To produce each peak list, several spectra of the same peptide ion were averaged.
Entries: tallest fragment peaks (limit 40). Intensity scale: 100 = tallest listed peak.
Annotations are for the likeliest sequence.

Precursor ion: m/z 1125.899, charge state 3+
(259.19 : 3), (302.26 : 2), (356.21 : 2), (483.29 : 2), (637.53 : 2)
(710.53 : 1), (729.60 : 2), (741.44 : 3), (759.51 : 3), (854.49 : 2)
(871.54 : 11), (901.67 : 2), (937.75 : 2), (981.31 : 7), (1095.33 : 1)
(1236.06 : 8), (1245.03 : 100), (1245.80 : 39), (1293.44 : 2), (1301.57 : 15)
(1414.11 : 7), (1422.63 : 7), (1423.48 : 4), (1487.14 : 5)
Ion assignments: 901.67 [y7]; 729.60 [y12(2+)]; 981.31 [y17(2+)]; 1245.03 [y22(2+)]; 1301.57 [y23(2+) +L]; 1422.63 [y25(2+) +QN]; 1487.14 [y26(2+) +E]; 259.19 [b2-17]; 871.54 [b7-17]
Suggested sequence: QFQEQNLPGFLLSLSSELANEEKPEESRR
Est. probability: 0.90
Molecular formula: C146H231N41O51
Cleavages seen: 7 of 28
Stretches of unproven order: Q1-Q3, Q5-N6, P8-L12, S13-E17, L18-E22, K23-R29

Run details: The material is from Zea mays. Tandem mass spectra were obtained by HCD. Low-resolution MS/MS; allow 0.5 m/z on fragment masses.